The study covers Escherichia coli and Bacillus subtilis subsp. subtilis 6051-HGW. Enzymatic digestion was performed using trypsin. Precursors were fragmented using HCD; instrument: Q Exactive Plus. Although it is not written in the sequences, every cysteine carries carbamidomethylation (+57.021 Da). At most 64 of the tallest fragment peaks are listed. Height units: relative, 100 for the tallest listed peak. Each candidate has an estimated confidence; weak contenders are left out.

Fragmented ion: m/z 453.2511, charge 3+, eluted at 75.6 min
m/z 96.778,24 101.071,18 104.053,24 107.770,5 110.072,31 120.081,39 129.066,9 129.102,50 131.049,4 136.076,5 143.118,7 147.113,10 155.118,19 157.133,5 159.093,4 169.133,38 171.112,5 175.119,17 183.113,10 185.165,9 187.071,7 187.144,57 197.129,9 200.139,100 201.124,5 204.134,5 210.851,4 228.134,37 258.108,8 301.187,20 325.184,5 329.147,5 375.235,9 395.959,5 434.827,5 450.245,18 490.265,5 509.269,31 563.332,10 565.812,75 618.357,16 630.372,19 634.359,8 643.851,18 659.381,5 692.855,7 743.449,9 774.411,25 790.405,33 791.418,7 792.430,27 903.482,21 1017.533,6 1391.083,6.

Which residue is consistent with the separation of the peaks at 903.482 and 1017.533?
Delta = 114.051; match: asparagine (N) (residue mass 114.043).

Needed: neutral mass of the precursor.
The neutral mass is 1356.731 Da, from (m/z − 1.00728) × 3.

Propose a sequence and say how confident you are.
AGVLNLGDKDLSR
Assignment confidence: high

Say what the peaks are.
101.071 (a2); 129.066 (b2); 143.118 (internal-LG-CO); 171.112 (internal-LG); 175.119 (y1); 183.113 (internal-LS-H2O); 200.139 (a3); 201.124 (internal-LS); 228.134 (b3); 375.235 (y3); 490.265 (y4); 509.269 (y9++); 565.812 (y10++); 618.357 (y5); 643.851 (y12++); 790.405 (y7); 903.482 (y8); 1017.533 (y9)